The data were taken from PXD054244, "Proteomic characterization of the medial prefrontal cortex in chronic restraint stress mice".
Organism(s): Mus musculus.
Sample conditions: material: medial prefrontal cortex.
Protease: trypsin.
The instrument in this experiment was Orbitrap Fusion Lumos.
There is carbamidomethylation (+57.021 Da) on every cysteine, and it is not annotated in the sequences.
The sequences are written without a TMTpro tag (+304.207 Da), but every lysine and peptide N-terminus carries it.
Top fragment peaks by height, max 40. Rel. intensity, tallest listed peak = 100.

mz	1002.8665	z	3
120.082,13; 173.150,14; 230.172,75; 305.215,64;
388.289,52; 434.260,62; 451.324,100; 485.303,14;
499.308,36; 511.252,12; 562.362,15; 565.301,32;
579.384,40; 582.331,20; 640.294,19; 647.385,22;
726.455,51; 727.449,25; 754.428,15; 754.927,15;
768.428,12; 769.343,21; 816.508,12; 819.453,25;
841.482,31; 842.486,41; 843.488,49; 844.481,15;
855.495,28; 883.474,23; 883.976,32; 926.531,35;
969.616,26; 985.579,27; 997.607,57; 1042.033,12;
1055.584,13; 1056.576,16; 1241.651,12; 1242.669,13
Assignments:
- y1, 451.324
- y2, 579.384
- y3, 726.455
- y4, 855.495
- y5, 926.531
- y6, 1055.584
- y7, 1241.651
- b1, 434.260
- b2, 565.301
- b3, 997.607
- b3++, 499.308
- b8++, 754.428
- b10++, 883.474
- y2-NH3, 562.362
- a3, 969.616
- int PPTSQ, 511.252
- int PPTSQE, 640.294
- immonium F, 120.082
- whole tag, 305.215
- b8++ M+1, 754.927
- b10++ M+1, 883.976
Putative peptide: EMKPPTSQEEWEAEFQK
Conf.: very high, 99%
Close rivals: nothing close
Molecular formula: C116[13C]21H211N25[15N]6O41S
Mass error: +5.0 ppm
Explained intensity: 58%
Bonds covered: 11 of 16
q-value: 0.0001
Source protein: Heme A synthase COX15 (Cox15, Q8BJ03)
Observed mass: 3005.578 Da